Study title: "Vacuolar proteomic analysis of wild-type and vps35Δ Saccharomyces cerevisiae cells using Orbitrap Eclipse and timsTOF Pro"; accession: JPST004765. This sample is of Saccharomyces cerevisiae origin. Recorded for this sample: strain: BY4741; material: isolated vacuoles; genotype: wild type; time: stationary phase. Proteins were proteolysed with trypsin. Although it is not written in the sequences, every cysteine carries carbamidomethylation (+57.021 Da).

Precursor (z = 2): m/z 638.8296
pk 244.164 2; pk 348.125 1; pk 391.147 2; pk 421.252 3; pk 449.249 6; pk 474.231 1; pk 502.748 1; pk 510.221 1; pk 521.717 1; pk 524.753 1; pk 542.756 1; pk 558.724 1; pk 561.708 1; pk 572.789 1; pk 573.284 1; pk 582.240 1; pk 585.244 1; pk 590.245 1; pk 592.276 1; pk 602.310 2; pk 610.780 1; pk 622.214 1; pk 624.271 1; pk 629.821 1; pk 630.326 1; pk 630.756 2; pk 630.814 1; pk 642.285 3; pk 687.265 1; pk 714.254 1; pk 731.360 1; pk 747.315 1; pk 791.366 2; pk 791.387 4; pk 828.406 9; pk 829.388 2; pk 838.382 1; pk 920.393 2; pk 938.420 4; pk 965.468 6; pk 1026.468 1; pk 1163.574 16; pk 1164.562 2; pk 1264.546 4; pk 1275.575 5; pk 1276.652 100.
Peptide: IPTHPETEQPK
Match confidence: 99%
Calculated monoisotopic mass: 1275.6459 Da | Mass error: -1.0 ppm | Share of listed intensity explained: 73% | Bond coverage: 6 of 10 | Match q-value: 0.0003 | Protein: Nuclear localization sequence-binding protein (NSR1, P27476) | Location: 298-308 | Organism: Saccharomyces cerevisiae | Stretches of unproven order: P2-T3, T7-Q9, P10-K11
Fragment assignments:
244.164 y2
421.252 a4
449.249 b4
474.231 y8-H2O 2+
524.753 y9-H2O 2+
573.284 y10-H2O 2+
602.310 y5
629.821 precursor-H2O 2+
630.326 precursor-NH3 2+
731.360 y6
828.406 y7
965.468 y8
1163.574 y10
1276.652 precursor